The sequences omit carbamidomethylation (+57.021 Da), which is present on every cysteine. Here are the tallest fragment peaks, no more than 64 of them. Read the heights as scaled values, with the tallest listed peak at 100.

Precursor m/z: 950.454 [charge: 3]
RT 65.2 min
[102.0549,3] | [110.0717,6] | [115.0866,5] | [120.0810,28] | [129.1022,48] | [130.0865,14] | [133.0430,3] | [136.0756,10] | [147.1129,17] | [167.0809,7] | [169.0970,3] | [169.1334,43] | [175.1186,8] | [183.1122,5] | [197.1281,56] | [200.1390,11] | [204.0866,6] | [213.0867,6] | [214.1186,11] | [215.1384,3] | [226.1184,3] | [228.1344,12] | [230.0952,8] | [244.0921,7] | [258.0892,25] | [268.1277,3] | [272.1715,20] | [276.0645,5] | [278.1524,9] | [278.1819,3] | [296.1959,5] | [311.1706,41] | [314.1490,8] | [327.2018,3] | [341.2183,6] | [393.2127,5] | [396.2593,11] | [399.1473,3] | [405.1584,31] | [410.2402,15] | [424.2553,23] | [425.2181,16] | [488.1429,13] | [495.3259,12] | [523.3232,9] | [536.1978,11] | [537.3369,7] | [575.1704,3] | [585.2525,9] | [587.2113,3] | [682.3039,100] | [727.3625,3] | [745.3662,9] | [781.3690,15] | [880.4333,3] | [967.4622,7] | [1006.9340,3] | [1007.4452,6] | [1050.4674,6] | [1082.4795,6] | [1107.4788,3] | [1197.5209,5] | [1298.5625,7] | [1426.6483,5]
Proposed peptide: VPVNLLNSPDCDVKTDDSVVPCFMK
Confidence in the match: 0.99
Runners-up: none close
Modifications: only the fixed ones | Chemical formula: C122H197N31O41S3 | Monoisotopic mass: 2848.3445 Da | Share of listed intensity explained: 84% | Bond coverage: 19 of 24 | Species: Homo sapiens
Fragment assignments: 120.0810 is imm(F); 129.1022 is y1-H2O; 130.0865 is y1-NH3; 133.0430 is imm(C(cam)); 147.1129 is y1; 169.1334 is a2; 197.1281 is b2; 200.1390 is int(NL-CO); 213.0867 is int(PD); 214.1186 is int(VN); 228.1344 is int(NL); 230.0952 is int(PC-CO); 258.0892 is int(PC); 276.0645 is int(DC); 278.1524 is y2; 278.1819 is b3-H2O; 296.1959 is b3; 311.1706 is int(PVN); 327.2018 is int(VNL); 341.2183 is int(NLL); 393.2127 is b4-NH3; 405.1584 is int(PCF); 410.2402 is b4; 424.2553 is int(PVNL); 425.2181 is y3; 488.1429 is int(PDCD); 495.3259 is a5; 523.3232 is b5; 536.1978 is int(PCFM); 537.3369 is int(PVNLL); 585.2525 is y4; 587.2113 is int(PDCDV); 682.3039 is y5; 781.3690 is y6; 880.4333 is y7; 967.4622 is y8; 1006.9340 is y17++; 1050.4674 is y18++; 1082.4795 is y9; 1107.4788 is y19++; 1197.5209 is y10; 1298.5625 is y11; 1426.6483 is y12

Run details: The sample under study is from Homo sapiens. Shotgun proteomics response profiling of colon carcinoma cell lines treated with anticancer metallodrugs, to infer global mechanisms of action. This dataset holds the cytoplasmic protein fraction of SW480 cells treated with the ruthenium drug KP1339. Conditions of this sample: strain: SW480; material: cells; health: colon carcinoma; treatment: KP1339; extract: cytoplasmic fraction; method: Q Exactive shotgun proteomics. The proteins had been digested by trypsin. The peptide ions were fragmented by HCD.